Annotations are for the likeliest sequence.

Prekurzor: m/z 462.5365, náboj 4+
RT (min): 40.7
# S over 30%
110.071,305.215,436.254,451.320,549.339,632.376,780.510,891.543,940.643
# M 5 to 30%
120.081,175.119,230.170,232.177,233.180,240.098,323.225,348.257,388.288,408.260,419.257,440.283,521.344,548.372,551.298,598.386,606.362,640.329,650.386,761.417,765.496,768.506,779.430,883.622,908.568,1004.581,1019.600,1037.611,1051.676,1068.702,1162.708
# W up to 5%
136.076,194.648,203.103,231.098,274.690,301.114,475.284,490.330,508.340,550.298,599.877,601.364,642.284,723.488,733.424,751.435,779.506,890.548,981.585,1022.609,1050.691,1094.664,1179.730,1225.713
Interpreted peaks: 451.320 y1 +K[+304.2071], 883.622 y2 +K[+304.2071], 940.643 y3 +G, 1068.702 y4 +Q, 436.254 b1 +[+304.2071]-M, 549.339 b2 +L, 650.386 b3 +T, 779.430 b4 +E, 1050.691 y4-H2O, 1051.676 y4-NH3, 1179.730 y5-H2O, 632.376 b3-H2O, 761.417 b4-H2O, 408.260 a1, 521.344 a2, 751.435 a4, 203.103 int TE-CO, 231.098 int TE, 490.330 int GK[+304.2071], 305.215 tag ion
First choice: [+304.2071]-MLTEQGK[+304.2071]K[+304.2071] [99%]
Mods: a TMTpro tag on the N-terminus, a TMTpro tag on K7 and a TMTpro tag on K8
Monoisotopic mass: 1846.1168 Da
Backbone bonds with an ion: 7 of 7
Source protein: proton-translocating NAD(P)(+) transhydrogenase (Nnt, A0A8I6A0P0)
Protein positions: 1005-1012
Measured neutral mass: 1846.117 Da
Order not shown by the fragments: none

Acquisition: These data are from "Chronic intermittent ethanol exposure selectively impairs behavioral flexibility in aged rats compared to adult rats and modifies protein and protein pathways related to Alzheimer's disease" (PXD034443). Sample organism: Rattus norvegicus. The sample: material: hippocampus; time: aged (70 weeks old at start); tmt mix: ethanol gavage and water gavage rats; fraction: 15. Peptides were generated by digestion with trypsin. Instrument: Q Exactive HF.